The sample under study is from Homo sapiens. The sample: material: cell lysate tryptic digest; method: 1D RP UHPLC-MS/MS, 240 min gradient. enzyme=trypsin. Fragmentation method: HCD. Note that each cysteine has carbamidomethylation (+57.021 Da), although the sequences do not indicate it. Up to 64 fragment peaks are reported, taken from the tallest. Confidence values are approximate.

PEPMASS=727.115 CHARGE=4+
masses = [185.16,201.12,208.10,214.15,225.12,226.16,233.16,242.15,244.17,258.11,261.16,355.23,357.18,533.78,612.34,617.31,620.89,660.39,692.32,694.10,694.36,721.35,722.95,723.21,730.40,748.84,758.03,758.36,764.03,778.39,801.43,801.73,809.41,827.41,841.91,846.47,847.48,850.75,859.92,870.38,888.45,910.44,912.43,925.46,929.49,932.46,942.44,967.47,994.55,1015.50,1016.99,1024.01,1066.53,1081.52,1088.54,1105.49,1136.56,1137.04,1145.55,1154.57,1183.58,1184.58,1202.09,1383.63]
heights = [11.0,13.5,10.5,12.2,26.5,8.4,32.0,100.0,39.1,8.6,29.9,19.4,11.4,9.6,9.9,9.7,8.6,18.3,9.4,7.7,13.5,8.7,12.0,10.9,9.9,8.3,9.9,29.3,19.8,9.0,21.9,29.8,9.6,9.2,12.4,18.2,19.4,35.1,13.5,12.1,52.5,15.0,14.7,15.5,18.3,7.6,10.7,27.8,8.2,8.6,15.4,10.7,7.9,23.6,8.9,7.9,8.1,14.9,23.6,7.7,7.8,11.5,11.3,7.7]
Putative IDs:
#1 LQLFIQEVNHAVEETSHQALQNMPK isolated at M+1 (65%)
#2 LQLFIQ[Deamidated]EVNHAVEETSHQALQNMPK (20%)
Peak assignments (top candidate): 244.17 is y2, 617.31 is y5, 730.40 is y6, 801.43 is y7, 929.49 is y8, 533.78 is y9²⁺, 841.91 is y15²⁺, 910.44 is y16²⁺, 967.47 is y17²⁺, 1016.99 is y18²⁺, 1081.52 is y19²⁺, 721.35 is y19³⁺, 1145.55 is y20²⁺, 764.03 is y20³⁺, 1202.09 is y21²⁺, 801.73 is y21³⁺, 850.75 is y22³⁺, 888.45 is y23³⁺, 242.15 is b2, 355.23 is b3, 226.16 is y2-H2O, 1136.56 is y10-NH3, 1137.04 is y20-NH3²⁺, 225.12 is b2-NH3, 214.15 is a2, 233.16 is internal-LF-CO, 258.11 is internal-QE, 261.16 is internal-LF, 357.18 is internal-QEV